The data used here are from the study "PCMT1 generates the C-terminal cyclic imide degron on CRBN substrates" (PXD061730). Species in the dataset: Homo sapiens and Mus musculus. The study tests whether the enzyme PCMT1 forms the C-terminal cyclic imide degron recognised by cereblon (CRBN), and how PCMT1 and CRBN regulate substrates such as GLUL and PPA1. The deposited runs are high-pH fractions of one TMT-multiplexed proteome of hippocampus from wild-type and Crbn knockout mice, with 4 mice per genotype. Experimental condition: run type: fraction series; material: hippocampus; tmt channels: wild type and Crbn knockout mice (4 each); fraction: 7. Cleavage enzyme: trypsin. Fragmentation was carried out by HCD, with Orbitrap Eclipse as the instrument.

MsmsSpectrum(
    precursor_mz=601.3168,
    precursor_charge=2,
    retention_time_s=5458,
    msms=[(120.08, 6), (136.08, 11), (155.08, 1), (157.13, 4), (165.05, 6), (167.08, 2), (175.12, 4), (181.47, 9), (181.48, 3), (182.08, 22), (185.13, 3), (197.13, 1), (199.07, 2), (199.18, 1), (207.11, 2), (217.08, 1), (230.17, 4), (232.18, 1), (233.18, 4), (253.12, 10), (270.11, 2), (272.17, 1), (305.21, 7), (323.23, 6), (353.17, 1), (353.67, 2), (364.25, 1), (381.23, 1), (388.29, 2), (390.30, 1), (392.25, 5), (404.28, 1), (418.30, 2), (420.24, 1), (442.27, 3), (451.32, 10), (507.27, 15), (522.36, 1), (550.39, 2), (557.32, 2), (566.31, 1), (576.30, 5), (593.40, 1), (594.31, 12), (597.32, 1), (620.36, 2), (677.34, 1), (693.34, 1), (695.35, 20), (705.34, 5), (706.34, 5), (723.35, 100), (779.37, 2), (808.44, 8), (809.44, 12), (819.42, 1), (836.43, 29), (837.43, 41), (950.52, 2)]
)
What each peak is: y1 +Y at 182.08, y2 +A at 253.12, b1 +[+304.2071]-S at 392.25, b2 +D at 507.27, b3 +S at 594.31, b4 +E at 723.35, b5 +I at 836.43, b3-H2O at 576.30, b4-H2O at 705.34, a1 at 364.25, a3 at 566.31, a4 at 695.35, a5 at 808.44, int(IA-CO) at 157.13, int(IA) at 185.13, int(SE-H2O) at 199.07, int(SE) at 217.08, immonium Y at 136.08, cleaved tag at 305.21
Candidates:
  [+304.2071]-SDSEIIAY (prob. 99%)
Modified residues: a TMTpro tag on the N-terminus
Formula: C47[13C]7H85N9[15N]2O19
Explained intensity: 63%
Protein: General vesicular transport factor p115 (Uso1, Q9Z1Z0)